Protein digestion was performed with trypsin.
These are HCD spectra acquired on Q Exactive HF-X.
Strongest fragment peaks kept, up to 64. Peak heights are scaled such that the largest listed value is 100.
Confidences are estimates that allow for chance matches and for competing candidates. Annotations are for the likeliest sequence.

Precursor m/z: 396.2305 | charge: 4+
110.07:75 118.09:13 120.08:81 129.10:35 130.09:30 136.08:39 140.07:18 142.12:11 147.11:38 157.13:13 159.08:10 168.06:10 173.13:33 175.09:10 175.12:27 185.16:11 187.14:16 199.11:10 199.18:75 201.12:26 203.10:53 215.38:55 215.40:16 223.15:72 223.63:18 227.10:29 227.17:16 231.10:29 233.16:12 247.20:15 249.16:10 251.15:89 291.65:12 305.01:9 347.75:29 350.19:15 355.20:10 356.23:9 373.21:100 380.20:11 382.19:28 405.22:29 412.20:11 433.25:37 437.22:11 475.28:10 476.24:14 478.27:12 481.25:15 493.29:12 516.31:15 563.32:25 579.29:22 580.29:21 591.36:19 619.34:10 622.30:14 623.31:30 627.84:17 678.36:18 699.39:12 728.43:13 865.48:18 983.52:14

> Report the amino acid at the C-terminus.
Lysine, K.

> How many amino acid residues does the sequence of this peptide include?
It has 13 residues.

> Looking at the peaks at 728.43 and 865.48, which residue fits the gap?
Peak-to-peak difference 137.05; matches histidine (H), residue mass 137.06.

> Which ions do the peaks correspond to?
147.11 y1 +K, 373.21 y3 +PE, 728.43 y6 +NKI, 865.48 y7 +H, 433.25 y7++, 563.32 y9++ +FL, 627.84 y10++ +E, 678.36 y11++ +T, 227.17 b2 +LL, 129.10 y1-H2O, 130.09 y1-NH3, 355.20 y3-H2O, 619.34 y10-NH3++, 476.24 b8-NH3++, 199.18 a2, 356.23 internal NKI, 380.20 internal HNK, 493.29 internal LHNK, 110.07 immonium H, 120.08 immonium F

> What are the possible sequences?
LLTEFLHNKIPEK - 99%